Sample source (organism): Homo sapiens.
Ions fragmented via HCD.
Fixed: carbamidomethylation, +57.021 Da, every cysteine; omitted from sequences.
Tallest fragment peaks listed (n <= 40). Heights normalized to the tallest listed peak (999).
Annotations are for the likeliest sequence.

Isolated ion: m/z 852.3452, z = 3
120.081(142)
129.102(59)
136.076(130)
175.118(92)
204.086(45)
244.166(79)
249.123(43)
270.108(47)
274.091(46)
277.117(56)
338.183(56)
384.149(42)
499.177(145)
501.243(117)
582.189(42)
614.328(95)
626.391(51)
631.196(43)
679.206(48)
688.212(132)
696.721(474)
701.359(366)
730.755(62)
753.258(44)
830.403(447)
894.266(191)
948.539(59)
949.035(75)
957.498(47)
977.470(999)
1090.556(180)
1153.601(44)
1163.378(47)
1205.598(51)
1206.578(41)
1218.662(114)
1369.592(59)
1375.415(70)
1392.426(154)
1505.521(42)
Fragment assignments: 120.081 imm F, 136.076 imm Y, 175.118 y1, 249.123 internal-FE-CO, 270.108 internal-PGD, 277.117 internal-FE, 338.183 y2, 384.149 internal-PGDN, 499.177 internal-PGDND, 501.243 y3, 614.328 y4, 701.359 y5, 830.403 y6, 977.470 y7, 1090.556 y8
Candidates, best first:
* CACHYNCPGDNDIFESLYYR with an M+1 precursor	good
Mods: only the fixed ones
Monoisotopic mass: 2553.0148 Da
From protein: CCN family member 2 (CCN2, P29279)
Protein positions: 323-342